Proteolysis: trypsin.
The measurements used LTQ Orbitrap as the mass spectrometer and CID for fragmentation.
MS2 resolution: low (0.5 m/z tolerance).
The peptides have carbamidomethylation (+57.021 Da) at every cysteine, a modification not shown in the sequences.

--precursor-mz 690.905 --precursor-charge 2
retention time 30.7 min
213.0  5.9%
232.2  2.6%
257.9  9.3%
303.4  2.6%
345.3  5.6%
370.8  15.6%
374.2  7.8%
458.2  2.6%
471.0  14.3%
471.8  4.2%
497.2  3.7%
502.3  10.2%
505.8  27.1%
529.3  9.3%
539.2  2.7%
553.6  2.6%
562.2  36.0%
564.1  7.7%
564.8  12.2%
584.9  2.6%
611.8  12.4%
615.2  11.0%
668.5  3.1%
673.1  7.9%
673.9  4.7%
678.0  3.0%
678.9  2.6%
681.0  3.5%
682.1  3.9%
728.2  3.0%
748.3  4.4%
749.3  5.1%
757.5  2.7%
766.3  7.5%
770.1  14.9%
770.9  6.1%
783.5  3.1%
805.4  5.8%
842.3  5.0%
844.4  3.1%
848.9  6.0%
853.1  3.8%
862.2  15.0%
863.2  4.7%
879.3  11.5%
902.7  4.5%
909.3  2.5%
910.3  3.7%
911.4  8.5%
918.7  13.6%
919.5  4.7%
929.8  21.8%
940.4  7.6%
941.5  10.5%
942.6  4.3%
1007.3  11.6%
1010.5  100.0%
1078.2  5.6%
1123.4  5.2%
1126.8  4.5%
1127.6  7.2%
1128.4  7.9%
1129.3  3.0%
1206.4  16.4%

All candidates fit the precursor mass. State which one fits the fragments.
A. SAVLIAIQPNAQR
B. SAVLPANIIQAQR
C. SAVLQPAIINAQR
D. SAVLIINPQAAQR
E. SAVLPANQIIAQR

Answer: B
b and y ions that find a matching peak: 14 for A, 19 for B, 12 for C, 12 for D and 15 for E.

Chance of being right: 0.99
Interpreted peaks:
  257.9 b3
  370.8 b4
  374.2 y3
  502.3 y4
  505.8 y9²⁺
  539.2 b6
  562.2 y10²⁺
  611.8 y11²⁺
  615.2 y5
  728.2 y6
  748.3 b8-H2O
  749.3 b8-NH3
  766.3 b8
  842.3 y7
  862.2 b9-NH3
  863.2 b9-NH3 13C
  879.3 b9
  1007.3 b10
  1010.5 y9
  1123.4 y10
  1206.4 b12